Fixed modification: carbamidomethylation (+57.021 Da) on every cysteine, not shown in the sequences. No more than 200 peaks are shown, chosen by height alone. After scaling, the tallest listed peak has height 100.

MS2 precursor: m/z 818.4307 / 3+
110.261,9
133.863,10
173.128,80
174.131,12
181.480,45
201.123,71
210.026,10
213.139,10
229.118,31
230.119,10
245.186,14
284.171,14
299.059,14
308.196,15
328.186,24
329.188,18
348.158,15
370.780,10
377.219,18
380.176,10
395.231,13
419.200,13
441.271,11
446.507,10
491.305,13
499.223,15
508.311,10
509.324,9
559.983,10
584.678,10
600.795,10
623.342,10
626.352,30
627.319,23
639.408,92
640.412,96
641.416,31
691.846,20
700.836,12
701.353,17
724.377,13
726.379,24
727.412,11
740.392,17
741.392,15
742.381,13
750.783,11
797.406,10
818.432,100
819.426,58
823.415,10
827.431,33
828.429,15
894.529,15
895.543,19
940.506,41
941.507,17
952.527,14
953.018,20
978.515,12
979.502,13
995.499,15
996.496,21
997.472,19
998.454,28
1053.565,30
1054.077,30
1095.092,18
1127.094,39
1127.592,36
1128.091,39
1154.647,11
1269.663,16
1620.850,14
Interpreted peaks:
- 173.128: a2
- 174.131: a2 isotope
- 201.123: b2
- 284.171: y2
- 328.186: internal VVE
- 348.158: b3
- 419.200: b4
- 627.319: y5
- 691.846: b13-H2O^2
- 700.836: b13^2
- 726.379: y6
- 818.432: precursor^3
- 827.431: y7
- 828.429: y7 isotope
- 940.506: y8
- 941.507: y8 isotope
- 952.527: y17^2
- 1053.565: y19^2
- 1095.092: y20-CH4SO^2
- 1127.094: y20^2
- 1127.592: y20^2 isotope
- 1128.091: y20^2 2nd isotope
- 1154.647: y10
- 1269.663: y11
- 1620.850: y14
Suggested sequence: TVM(ox)AMGILHTIDTILTVVEDHK (near certain, 99%)
Modified residues: oxidation on M3 | Theoretical neutral mass: 2452.2706 Da | Mass error: -0.1 ppm | Bond coverage: 13 of 21 | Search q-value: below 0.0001 | From protein: Importin-8 (IPO8, O15397) | Location: 605-626 | Protein's organism: Homo sapiens | Observed mass: 2452.270 Da | Residues whose order the peaks leave open: T1-V2, G6-L8, H9-I11, V18-D20, H21-K22

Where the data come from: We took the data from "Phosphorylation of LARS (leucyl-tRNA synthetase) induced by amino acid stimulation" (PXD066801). Derived from Homo sapiens. Proteins were subjected to digestion with trypsin. The spectra were recorded on Orbitrap Eclipse.